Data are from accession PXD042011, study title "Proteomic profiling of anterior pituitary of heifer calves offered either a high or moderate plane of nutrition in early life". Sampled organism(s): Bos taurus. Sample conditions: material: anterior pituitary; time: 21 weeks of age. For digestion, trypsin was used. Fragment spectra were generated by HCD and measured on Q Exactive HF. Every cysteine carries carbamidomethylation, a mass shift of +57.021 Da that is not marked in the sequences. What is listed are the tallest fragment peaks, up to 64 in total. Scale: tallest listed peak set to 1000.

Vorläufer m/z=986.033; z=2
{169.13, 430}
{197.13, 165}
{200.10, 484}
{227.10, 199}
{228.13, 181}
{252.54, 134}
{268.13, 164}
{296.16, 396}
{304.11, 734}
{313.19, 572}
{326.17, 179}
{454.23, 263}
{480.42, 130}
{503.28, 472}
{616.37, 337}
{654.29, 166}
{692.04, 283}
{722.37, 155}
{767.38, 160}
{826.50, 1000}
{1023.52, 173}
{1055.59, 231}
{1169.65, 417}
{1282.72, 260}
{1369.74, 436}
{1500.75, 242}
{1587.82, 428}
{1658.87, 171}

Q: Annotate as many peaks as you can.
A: {"503.28": "y4", "616.37": "y5", "826.50": "y7", "1055.59": "y9", "1169.65": "y10", "1282.72": "y11", "1587.82": "y14", "1658.87": "y15", "200.10": "b2", "313.19": "b3", "296.16": "b3-17", "454.23": "b5-17", "228.13": "internal LN"}

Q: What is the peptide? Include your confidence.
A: QALASMSLNTQPILNLEK (confidence 99%)

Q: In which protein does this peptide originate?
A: MAP kinase-activating death domain protein (MADD, A0AAA9S059), residues 430 to 447.

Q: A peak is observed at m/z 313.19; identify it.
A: m/z: 313.19 | Ion: b3 | Description: the first 3 residues (QAL), charge 1+